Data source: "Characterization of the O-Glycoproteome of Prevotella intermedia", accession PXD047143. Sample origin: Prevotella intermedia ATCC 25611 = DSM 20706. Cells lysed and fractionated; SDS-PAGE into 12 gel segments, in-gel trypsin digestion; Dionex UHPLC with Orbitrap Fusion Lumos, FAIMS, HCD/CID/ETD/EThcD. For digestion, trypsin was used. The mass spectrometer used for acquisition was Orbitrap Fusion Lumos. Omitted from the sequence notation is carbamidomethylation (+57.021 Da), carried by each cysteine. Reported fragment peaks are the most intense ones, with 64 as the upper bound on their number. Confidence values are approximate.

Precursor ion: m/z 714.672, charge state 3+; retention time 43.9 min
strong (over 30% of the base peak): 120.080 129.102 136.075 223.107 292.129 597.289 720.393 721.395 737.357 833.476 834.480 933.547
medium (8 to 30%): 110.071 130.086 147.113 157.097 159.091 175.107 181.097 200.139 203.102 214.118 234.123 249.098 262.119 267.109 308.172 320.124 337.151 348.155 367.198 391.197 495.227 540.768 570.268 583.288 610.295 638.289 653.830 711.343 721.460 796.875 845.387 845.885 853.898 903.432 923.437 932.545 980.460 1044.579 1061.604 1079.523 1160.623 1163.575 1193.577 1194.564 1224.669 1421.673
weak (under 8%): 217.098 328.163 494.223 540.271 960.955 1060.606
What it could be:
1. ADKDAHVWGVNLDGNNVNFG (prob. 0.99)
Mods: none; Molecular formula: C93H136N28O31; Share of listed intensity explained: 34%; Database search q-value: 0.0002; Neutral mass: 2140.994 Da; Residues the ladder does not order: A1-H6, G14-N15, F19-G20
Peaks accounted for: {"110.07": "imm(H)", "120.08": "imm(F)", "159.09": "imm(W)", "223.11": "y_2", "308.17": "AHV internal", "320.12": "y_3-NH3", "328.16": "NNV internal", "337.15": "y_3", "540.27": "b_10 2+", "597.29": "b_11 2+", "610.30": "a_6", "638.29": "b_6", "653.83": "b_12 2+", "711.34": "b_13 2+", "737.36": "b_7", "796.88": "b_15 2+", "845.39": "b_16-NH3 2+", "853.90": "b_16 2+", "903.43": "b_17 2+", "923.44": "b_8", "980.46": "b_9", "1079.52": "b_10", "1193.58": "b_11", "1421.67": "b_13"}